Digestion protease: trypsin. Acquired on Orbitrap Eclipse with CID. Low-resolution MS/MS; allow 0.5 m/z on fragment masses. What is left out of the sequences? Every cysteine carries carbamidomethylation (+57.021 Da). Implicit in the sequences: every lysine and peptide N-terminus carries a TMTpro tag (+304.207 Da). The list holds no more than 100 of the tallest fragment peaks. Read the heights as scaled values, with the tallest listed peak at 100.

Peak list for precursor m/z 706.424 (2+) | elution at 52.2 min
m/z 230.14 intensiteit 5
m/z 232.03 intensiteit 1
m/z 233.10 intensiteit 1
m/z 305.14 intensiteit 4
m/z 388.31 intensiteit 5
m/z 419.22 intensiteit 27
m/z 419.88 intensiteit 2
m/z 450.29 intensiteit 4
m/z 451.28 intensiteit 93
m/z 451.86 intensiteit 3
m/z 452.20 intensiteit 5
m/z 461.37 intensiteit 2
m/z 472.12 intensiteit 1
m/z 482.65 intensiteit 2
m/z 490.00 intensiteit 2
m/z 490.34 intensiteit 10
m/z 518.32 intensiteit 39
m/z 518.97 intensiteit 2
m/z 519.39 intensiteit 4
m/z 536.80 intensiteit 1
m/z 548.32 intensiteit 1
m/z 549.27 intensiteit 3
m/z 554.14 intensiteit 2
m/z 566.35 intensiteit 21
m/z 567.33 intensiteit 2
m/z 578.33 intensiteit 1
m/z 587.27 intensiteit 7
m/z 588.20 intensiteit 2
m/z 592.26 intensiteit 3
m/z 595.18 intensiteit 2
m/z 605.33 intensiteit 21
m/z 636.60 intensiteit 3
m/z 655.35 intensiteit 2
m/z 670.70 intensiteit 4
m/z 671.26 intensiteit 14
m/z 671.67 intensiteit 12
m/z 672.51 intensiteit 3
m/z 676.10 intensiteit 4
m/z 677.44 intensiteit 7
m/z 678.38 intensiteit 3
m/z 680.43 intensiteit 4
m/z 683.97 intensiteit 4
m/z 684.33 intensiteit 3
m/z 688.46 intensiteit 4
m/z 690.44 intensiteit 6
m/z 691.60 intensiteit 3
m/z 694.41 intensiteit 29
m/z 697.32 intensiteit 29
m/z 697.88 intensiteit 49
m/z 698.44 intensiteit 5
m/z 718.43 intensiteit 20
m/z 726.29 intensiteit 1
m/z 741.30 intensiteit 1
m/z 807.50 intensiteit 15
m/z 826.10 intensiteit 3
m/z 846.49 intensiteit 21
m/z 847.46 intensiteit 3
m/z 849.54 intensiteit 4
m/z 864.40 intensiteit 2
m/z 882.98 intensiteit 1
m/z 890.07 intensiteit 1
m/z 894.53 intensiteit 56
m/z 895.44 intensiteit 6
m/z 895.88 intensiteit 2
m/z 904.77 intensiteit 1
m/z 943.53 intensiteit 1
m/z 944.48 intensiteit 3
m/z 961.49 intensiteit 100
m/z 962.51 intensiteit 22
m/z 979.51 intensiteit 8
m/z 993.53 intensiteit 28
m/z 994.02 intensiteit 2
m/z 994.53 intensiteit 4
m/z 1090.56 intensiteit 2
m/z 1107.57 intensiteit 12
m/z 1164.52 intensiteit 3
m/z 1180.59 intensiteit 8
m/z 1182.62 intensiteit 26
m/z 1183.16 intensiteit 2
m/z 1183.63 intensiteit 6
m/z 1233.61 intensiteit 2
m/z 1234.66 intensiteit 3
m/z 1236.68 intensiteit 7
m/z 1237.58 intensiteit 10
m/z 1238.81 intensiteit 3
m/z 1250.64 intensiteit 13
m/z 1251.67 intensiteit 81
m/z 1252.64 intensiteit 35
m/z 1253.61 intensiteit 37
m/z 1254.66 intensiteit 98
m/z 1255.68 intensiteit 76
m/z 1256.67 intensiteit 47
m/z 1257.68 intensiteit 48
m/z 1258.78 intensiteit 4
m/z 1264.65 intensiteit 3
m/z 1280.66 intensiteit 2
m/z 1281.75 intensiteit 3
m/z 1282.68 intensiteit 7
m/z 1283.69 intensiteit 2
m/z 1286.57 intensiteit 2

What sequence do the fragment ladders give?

The precursor m/z of 706.424 at charge 2+ translates to a neutral mass of 1410.833 Da.

y series, read from the C-terminus, starting from water plus a proton (19.018):
y1 451.28: +432.26 = K(+304.21)
y2 566.35: +115.07 = D
y3 694.41: +128.06 = Q
y4 807.50: +113.09 = L/I
y5 894.53: +87.03 = S
y6 993.53: +99.00 = V
Final y -> MH+: 418.31 = N with the terminal +304.21

For the b series, read from the N-terminus and start from a proton (1.007):
b1 419.22: +418.21 = N with the terminal +304.21
b2 518.32: +99.10 = V
b3 605.33: +87.01 = S
b4 718.43: +113.10 = L/I
b5 846.49: +128.06 = Q
b6 961.49: +115.00 = D
MH+ - H2O - last b ion: 432.34 = K(+304.21)

Match: NVSIQDK, calculated mass 1410.833 Da. The mass differences alone cannot distinguish L from I.

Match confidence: secure, 99%
Fragment assignments:
419.22 → b1
451.28 → y1
490.34 → a2
518.32 → b2
549.27 → y2-17
566.35 → y2
567.33 → y2 M+1
587.27 → b3-18
588.20 → b3-18 M+1
605.33 → b3
677.44 → y3-17
678.38 → y3-17 M+1
690.44 → a4
694.41 → y3
697.88 → prec-18^2
718.43 → b4
807.50 → y4
846.49 → b5
847.46 → b5 M+1
894.53 → y5
895.44 → y5 M+1
943.53 → b6-18
944.48 → b6-17
961.49 → b6
962.51 → b6 M+1
993.53 → y6